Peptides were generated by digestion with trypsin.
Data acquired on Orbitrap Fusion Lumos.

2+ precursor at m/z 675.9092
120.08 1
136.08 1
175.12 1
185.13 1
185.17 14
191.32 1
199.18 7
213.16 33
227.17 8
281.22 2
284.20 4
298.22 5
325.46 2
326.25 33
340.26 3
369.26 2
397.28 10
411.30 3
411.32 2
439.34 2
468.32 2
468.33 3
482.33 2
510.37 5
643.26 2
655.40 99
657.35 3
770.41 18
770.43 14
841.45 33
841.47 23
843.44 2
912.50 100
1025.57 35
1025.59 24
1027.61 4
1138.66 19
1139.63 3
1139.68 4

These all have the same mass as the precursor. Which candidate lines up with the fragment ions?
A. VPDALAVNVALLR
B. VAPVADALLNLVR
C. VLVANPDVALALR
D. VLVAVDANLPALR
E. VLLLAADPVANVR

E, sequence VLLLAADPVANVR.

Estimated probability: 0.99
Assigned peaks:
175.12  y1
185.17  a2
199.18  internal LL-CO
213.16  b2
227.17  internal LL
326.25  b3
340.26  internal LLL
439.34  b4
510.37  b5
655.40  y6
770.41  y7
841.45  y8
912.50  y9
1025.57  y10
1138.66  y11